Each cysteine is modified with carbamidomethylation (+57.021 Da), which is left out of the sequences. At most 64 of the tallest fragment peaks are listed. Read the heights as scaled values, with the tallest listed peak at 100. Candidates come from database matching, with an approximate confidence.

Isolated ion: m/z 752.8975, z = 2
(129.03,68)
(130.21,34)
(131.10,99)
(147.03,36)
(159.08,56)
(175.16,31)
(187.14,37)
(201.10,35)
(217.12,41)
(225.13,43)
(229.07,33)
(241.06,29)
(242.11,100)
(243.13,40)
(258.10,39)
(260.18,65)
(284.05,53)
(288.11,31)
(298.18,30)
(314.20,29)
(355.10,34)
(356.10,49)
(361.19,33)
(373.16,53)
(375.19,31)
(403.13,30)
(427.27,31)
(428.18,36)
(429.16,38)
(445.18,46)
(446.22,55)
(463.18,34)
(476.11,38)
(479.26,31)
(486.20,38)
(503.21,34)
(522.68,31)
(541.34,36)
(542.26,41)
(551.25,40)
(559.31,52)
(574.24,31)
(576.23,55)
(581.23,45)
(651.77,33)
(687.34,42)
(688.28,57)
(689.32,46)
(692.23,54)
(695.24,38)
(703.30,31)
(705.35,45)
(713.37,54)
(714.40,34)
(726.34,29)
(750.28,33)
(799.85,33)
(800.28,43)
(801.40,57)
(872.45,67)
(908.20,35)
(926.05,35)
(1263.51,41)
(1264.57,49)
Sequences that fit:
* LQEDFAIEIADIK, 0.99
PTMs: none
Intensity explained: 26%
Backbone bonds with an ion: 10 of 12
Protein match: Carbohydrate-selective porin OprB (Tery_4515, Q10W74)
Residues: 187-199
Species: Trichodesmium erythraeum
Neutral mass: 1503.780 Da
Stretches of unproven order: L1-Q2, E3-D4
Marked peaks:
y1-H2O: 129.03
y1: 147.03
b2-NH3: 225.13
b2: 242.11
y2: 260.18
y3: 375.19
y4: 446.22
b4: 486.20
y5: 559.31
y6: 688.28
y7: 801.40
y8: 872.45
y11: 1263.51

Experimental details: The sample material stems from Trichodesmium erythraeum IMS101. Sample details: strain: IMS101. The proteins were cleaved with trypsin. The data come from Orbitrap Fusion. Low-resolution MS/MS; allow 0.5 m/z on fragment masses.